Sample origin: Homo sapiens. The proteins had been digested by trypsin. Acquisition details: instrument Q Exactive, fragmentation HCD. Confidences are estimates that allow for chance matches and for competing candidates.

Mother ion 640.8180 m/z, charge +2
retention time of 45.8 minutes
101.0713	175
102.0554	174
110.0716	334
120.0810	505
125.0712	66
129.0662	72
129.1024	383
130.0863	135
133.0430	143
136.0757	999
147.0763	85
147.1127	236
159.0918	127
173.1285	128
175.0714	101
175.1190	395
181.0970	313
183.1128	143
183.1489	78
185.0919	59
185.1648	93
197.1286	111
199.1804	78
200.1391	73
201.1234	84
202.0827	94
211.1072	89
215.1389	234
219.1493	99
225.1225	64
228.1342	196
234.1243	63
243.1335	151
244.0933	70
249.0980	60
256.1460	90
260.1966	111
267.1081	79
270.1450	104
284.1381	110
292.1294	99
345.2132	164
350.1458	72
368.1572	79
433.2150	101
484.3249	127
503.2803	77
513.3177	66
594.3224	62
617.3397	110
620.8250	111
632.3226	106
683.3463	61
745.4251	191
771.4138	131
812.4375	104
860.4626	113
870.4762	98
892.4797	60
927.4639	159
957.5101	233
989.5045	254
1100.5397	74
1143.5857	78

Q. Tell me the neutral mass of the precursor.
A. It is 1279.621 Da, since (m/z − 1.00728) × 2 gives that value.

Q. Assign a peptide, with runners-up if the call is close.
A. YQEDFNPLVR - 99%

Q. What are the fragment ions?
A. imm(Q) at 101.0713, imm(E) at 102.0554, imm(F) at 120.0810, imm(Y) at 136.0757, y1 at 175.1190, b2 at 292.1294, y4 at 484.3249, y7 at 860.4626, y8 at 989.5045, y9-17 at 1100.5397